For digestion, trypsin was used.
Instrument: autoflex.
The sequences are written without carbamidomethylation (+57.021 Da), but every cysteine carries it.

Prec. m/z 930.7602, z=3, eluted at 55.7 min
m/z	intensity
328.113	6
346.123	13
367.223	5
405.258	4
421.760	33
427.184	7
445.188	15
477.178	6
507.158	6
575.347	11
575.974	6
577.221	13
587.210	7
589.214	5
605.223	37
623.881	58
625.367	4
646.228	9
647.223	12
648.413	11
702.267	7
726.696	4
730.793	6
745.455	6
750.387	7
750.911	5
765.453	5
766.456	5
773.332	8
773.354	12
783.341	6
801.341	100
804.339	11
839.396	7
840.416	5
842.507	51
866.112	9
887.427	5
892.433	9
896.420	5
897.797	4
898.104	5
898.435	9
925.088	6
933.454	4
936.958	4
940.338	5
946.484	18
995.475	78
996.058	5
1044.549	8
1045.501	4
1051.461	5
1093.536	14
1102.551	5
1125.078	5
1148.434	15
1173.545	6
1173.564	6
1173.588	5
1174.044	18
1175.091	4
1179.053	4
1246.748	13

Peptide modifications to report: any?
Yes, as follows: phosphorylation on S11 and phosphorylation on S13.

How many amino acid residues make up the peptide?
25 residues in total.

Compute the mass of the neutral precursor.
Evaluating 3 × (m/z − 1.00728) gives 2789.259 Da.

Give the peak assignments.
y6 at 648.413 | y7 +P at 745.455 | y8 +P at 842.507 | y8++ at 421.760 | y11++ +PPL at 575.347 | y12 +P at 1246.748 | y12++ at 623.881 | y15++ +S(+79.97)PS(+79.97) at 839.396 | y16++ +N at 896.420 | y18++ +PT at 995.475 | y20++ +PV at 1093.536 | y21++ +C at 1173.545 | b3 +ESE at 346.123 | b4 +V at 445.188 | b5 +C at 605.223 | b6 +P at 702.267 | b7 +V at 801.341 | y16-H2O++ at 887.427 | y18-H3PO4++ at 946.484 | y20-H3PO4++ at 1044.549 | b3-H2O at 328.113 | b4-H2O at 427.184 | b5-H2O at 587.210 | b7-H2O at 783.341 | a5 at 577.221 | precursor-H3PO4+++ at 898.104 | precursor-NH3+++ at 925.088 | precursor-H3PO4+++ M+1 at 898.435

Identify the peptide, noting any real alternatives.
ESEVCPVPTNS(+79.97)PS(+79.97)PPPLPPPPPLPK (prob. 98%)

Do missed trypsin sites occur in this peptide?
No site was missed.

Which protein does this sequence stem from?
Zinc finger and BTB domain-containing protein 21 (ZBTB21, Q9ULJ3), residues 971 to 995.